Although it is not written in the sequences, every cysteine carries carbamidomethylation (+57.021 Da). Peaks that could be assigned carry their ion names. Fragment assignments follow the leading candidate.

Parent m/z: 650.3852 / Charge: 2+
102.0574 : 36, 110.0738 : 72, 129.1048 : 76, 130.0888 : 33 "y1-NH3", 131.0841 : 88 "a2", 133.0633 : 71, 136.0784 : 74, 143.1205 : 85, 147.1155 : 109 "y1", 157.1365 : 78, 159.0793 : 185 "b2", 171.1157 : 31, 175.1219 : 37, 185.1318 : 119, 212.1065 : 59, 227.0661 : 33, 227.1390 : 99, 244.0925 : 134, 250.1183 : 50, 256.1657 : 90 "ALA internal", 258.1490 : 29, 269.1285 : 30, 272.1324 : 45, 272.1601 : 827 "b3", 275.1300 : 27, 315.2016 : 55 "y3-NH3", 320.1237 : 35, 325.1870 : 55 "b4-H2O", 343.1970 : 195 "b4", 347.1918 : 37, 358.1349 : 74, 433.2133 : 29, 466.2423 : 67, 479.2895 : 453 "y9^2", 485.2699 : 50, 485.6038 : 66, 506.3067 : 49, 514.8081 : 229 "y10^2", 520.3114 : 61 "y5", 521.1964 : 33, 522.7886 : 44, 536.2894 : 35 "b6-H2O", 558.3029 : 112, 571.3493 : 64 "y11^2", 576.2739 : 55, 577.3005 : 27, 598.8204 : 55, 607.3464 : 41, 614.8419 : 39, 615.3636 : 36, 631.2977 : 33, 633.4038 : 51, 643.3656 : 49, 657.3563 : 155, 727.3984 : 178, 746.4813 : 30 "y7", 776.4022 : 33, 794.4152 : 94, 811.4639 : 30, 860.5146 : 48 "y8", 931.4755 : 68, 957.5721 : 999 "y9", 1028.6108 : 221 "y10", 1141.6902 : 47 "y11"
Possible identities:
- SALAPNLLTSGKK	99%
Molecular formula: C57H102N16O18 | Source protein: DNA-directed RNA polymerase I subunit RPA34 (POLR1G, O15446) | Protein positions: 163-175 | Species: Homo sapiens | Residues the ladder does not order: S1-A2, T9-K12

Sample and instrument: Sample from Homo sapiens. The sample: strain: U2OS; treatment: hydroxyurea; time: 24 h; extract: His10-SUMO-2 conjugate purification (denaturing). The digestion used trypsin. Fragmented by HCD.